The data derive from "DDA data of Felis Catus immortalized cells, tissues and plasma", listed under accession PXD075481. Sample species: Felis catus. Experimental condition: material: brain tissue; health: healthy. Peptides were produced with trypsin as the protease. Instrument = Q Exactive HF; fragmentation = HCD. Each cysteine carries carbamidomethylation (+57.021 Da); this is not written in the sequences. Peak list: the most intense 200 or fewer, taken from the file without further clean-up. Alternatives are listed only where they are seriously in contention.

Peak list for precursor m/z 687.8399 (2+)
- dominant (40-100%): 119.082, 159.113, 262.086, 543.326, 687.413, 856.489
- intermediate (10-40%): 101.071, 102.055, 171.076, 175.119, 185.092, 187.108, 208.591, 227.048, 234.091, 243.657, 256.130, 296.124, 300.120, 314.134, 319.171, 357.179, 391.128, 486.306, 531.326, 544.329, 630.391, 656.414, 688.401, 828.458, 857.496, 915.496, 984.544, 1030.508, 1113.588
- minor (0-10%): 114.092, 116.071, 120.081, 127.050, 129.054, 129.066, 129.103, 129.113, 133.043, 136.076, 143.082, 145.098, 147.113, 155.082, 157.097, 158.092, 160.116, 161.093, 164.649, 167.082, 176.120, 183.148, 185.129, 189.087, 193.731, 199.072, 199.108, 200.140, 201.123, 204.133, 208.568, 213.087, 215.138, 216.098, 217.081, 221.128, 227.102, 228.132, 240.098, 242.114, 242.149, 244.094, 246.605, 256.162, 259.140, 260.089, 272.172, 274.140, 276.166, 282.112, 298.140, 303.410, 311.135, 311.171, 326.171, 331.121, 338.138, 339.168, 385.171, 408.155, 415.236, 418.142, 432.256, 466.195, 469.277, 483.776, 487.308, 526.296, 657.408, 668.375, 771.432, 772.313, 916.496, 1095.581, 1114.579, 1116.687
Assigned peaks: 175.119 -> y1 +R, 319.171 -> y3 +GS, 432.256 -> y4 +L, 531.326 -> y5 +V, 630.391 -> y6 +V, 856.489 -> y8 +PE, 984.544 -> y9 +Q, 1113.588 -> y10 +E, 262.086 -> b2 +TC, 391.128 -> b3 +E, 158.092 -> y1-NH3, 415.236 -> y4-NH3, 483.776 -> y9-H2O^2, 1095.581 -> y10-H2O, 234.091 -> a2, 326.171 -> internal-PEV, 418.142 -> internal-CEQ, 101.071 -> imm(Q), 102.055 -> imm(E), 129.113 -> imm(R), 133.043 -> imm(C(cam)), 176.120 -> y1 13C, 857.496 -> y8 13C
Candidate: TCEQPEVVLGSR
Est. probability: 99%
PTMs: only the fixed ones
Calculated mass: 1373.6609 Da
Error: +3.1 ppm
Share of listed intensity explained: 30%
Cleavages seen: 8 of 11
Order not fixed by the main ion series: T1-C2, P5-E6, G10-S11
Likely co-fragmented peptide: SVSTPSEAGSQDSGDLGPLTR, charge 3, m/z 687.66; its peaks: 187.108 -> b2, 274.140 -> b3, 276.166 -> y2, 486.306 -> y4, 543.326 -> y5, 771.432 -> y7, 828.458 -> y8